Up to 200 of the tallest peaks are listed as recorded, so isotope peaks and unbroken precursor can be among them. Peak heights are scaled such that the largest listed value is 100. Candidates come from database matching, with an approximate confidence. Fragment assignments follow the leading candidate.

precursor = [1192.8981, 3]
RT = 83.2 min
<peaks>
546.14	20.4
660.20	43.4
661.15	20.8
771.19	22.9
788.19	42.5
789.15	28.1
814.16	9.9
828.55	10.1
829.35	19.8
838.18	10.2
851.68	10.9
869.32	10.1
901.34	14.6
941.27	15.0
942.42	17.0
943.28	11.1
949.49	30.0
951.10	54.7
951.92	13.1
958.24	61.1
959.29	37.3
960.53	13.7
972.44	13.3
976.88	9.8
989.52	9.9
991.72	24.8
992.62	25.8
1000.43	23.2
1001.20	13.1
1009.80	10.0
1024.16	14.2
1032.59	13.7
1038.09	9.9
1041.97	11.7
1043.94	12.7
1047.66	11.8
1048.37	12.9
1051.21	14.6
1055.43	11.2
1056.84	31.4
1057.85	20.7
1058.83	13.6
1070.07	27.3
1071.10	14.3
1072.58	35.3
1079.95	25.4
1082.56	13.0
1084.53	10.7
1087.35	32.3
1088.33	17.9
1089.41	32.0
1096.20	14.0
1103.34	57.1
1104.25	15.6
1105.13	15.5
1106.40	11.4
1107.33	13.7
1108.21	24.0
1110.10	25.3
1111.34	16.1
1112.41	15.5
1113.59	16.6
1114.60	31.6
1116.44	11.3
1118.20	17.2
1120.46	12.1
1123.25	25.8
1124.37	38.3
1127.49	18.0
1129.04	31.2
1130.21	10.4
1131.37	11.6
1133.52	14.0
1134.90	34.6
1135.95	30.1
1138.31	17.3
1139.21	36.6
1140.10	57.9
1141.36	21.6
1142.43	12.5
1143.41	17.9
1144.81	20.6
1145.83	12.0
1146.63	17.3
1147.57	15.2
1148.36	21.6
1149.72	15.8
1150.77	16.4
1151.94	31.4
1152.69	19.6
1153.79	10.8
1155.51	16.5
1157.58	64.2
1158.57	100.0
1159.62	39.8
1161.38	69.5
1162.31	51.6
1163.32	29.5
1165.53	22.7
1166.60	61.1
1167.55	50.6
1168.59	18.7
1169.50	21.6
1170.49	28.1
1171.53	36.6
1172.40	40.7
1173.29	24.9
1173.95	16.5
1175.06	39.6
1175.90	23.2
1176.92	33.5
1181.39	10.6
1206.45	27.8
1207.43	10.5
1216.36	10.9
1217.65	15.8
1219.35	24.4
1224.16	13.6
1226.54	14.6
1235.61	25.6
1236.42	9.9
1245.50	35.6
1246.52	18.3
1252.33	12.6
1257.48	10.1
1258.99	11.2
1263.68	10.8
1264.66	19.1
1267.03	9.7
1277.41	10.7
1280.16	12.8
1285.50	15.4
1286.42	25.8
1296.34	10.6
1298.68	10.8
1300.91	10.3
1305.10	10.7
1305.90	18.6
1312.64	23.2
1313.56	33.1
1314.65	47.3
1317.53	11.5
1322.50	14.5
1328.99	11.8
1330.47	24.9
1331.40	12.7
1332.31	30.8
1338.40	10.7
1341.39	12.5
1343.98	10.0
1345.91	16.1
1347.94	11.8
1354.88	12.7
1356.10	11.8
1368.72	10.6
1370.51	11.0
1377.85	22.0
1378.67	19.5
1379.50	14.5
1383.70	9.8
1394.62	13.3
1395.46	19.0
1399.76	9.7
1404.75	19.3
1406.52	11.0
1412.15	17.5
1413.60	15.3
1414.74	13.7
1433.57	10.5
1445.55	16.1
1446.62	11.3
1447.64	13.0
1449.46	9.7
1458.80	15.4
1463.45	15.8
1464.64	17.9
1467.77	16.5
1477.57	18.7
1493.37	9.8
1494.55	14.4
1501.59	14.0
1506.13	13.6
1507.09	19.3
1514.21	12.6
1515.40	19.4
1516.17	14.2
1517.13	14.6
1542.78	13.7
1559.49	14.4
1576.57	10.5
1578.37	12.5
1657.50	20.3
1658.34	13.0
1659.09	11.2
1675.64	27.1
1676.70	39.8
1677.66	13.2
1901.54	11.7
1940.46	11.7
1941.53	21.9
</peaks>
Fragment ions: 546.14: y5, 660.20: y6 +N, 788.19: y7 +Q, 901.34: y8 +L, 958.24: y9 +G, 1087.35: y10 +E, 1216.36: y11 +E, 1330.47: y12 +N, 951.10: y16(2+), 1000.43: y17(2+) +V, 1056.84: y18(2+) +L, 1113.59: y19(2+) +L, 1285.50: y23(2+), 1413.60: y26(2+) +AQG, 949.49: b9, 1107.33: b11 +GT, 1206.45: b12 +V, 1576.57: b16, 1675.64: b17 +V, 1041.97: b20(2+) +DEY, 1394.62: b26(2+), 1458.80: b27(2+) +Q, 1089.41: b11-H2O, 1114.60: b21-H2O(2+), 1171.53: b22-H2O(2+), 1245.50: b23(2+) or b13-H2O, 661.15: y6 M+1, 789.15: y7 M+1, 959.29: y9 M+1, 1088.33: y10 M+1, 1207.43: b12 M+1, 1331.40: y12 M+1
First choice: VVTTFDSAQGTVGSLLVDEYYNEEGLQNGEGQR selected as M+1
Chance of being right: 25%
Alternatives: VVTTFDSAQGTVGSLLVDEYYN[Deamidated]EEGLQNGEGQR (20%); VVTTFDSAQGTVGSLLVDEYYNEEGLQN[Deamidated]GEGQR (10%)
Precursor neutral mass: 3575.672 Da (M+1 peak)

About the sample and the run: Enzymatic digestion was performed using trypsin. Acquired with CID fragmentation. MS2 resolution: low (0.5 m/z tolerance).